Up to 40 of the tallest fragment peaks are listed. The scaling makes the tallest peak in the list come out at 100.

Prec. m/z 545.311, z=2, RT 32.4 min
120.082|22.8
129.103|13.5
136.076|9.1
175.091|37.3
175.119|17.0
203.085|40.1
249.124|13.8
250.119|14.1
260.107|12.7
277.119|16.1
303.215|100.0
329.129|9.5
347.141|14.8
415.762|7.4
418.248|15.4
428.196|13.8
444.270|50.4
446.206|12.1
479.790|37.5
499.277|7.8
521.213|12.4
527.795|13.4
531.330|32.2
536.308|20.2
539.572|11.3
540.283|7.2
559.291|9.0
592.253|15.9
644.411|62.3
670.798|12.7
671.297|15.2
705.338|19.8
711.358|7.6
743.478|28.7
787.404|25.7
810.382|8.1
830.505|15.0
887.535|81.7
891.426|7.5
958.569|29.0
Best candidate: MAGSVLLDKR, 0.99
Theoretical neutral mass: 1088.6012 Da
Intensity explained: 75%
Cleavages seen: 9 of 9
Order not fixed by the main ion series: none
Identified fragments: {"175.091": "a2", "175.119": "y1", "203.085": "b2", "260.107": "b3", "303.215": "y2", "329.129": "b4-18", "347.141": "b4", "415.762": "y7(2+)", "418.248": "y3", "428.196": "b5-18", "444.270": "y8(2+)", "446.206": "b5", "479.790": "y9(2+)", "531.330": "y4", "536.308": "precursor-18(2+)", "559.291": "b6", "644.411": "y5", "743.478": "y6", "787.404": "b8", "830.505": "y7", "887.535": "y8", "958.569": "y9"}

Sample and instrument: The sample was prepared from Homo sapiens. The spectra were recorded with HCD fragmentation.